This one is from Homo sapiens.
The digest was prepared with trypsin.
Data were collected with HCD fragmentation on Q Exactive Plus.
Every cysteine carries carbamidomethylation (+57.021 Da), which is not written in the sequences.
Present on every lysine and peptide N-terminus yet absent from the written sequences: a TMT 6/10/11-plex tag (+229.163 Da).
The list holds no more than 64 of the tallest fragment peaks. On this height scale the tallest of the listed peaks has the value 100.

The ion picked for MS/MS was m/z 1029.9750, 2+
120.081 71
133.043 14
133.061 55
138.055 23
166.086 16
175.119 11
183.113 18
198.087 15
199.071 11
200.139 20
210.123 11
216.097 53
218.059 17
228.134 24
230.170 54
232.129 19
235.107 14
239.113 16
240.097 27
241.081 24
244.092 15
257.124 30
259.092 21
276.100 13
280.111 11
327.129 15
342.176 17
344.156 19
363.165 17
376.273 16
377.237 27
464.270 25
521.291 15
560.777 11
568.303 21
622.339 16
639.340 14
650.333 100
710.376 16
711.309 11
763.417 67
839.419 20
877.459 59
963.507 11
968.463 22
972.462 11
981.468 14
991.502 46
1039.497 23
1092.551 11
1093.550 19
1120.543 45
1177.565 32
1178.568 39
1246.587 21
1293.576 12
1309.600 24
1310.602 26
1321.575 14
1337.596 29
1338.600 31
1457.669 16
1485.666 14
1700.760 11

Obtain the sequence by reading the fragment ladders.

The precursor at m/z 1029.9750, charge 2+, has a neutral mass of 2057.935 Da.

b series read N-terminus first; origin at a proton (1.007):
b1 377.237: +376.230 = F with the terminal +229.16
b2 464.270: +87.033 = S
b3 521.291: +57.021 = G
b4 650.333: +129.042 = E
b5 763.417: +113.084 = L/I
b6 877.459: +114.042 = N
b7 991.502: +114.043 = N
b8 1120.543: +129.041 = E
b9 1177.565: +57.022 = G
b10 1337.596: +160.031 = C(+57.02)
The whole peptide (MH+ - H2O) lies 703.34 above the last b ion, matching a gap, left open

Result: FSGELNNEGC[gap 703.34], incomplete where a mass is shown. Read L as L or I.

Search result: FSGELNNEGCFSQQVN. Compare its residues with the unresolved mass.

FSQQVN weighs 703.329, for the gap of 703.34.
The whole peptide comes to 2057.932 Da, against 2057.935 measured.

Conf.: almost certain
Labelled peaks: imm F at 120.081; imm C(cam) at 133.043; y1 at 133.061; tag ion at 230.170; y2 at 232.129; y3-H2O at 342.176; internal-SQQ at 344.156; internal-FSQ at 363.165; b1 at 377.237; b2 at 464.270; b3 at 521.291; a4 at 622.339; b4 at 650.333; b5 at 763.417; b6 at 877.459; a7 at 963.507; b7 at 991.502; a8 at 1092.551; b8 at 1120.543; b9 at 1177.565; b9 isotope at 1178.568; a10 at 1309.600; a10 isotope at 1310.602; b10 at 1337.596; b10 isotope at 1338.600